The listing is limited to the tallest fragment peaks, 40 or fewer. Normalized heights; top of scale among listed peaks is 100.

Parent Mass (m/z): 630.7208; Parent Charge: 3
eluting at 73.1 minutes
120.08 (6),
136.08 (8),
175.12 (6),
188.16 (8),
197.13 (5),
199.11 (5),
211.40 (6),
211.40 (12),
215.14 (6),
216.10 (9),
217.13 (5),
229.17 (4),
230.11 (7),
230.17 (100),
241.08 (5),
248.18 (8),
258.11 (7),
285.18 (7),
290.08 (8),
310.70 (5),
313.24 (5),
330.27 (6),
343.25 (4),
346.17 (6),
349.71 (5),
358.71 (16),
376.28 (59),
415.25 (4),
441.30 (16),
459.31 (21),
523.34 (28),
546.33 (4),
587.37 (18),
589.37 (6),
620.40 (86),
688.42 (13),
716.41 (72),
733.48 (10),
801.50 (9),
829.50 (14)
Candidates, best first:
#1 K[TMT6plex]TQEILSQLPFK[TMT6plex] | 95%
Elemental formula: C82[13C]8H150N18[15N]2O23
Calculated mass: 1889.1392 Da
Bonds covered: 8 of 11
Protein: Glutaredoxin-1 (Glrx, Q9QUH0)
Protein positions: 28-39
Neutral mass: 1889.141 Da
Assigned peaks: 376.28 (y1 +K[TMT6plex]) | 523.34 (y2 +F) | 620.40 (y3 +P) | 310.70 (y3^2+) | 733.48 (y4 +L) | 459.31 (b2 +K[TMT6plex]T) | 587.37 (b3 +Q) | 716.41 (b4 +E) | 358.71 (b4^2+) | 829.50 (b5 +I) | 415.25 (b5^2+) | 441.30 (b2-H2O) | 285.18 (b3-H2O^2+) | 349.71 (b4-H2O^2+) | 330.27 (a1) | 688.42 (a4) | 801.50 (a5) | 216.10 (internal SQ) | 230.11 (internal TQ) | 258.11 (internal QE) | 120.08 (imm(F)) | 230.17 (whole tag)

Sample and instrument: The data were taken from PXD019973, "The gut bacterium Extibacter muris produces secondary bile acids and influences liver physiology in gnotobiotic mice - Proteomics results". Taxon: Mus musculus. Recorded for this sample: material: liver. The digest was prepared with trypsin. Instrument = Q Exactive HF.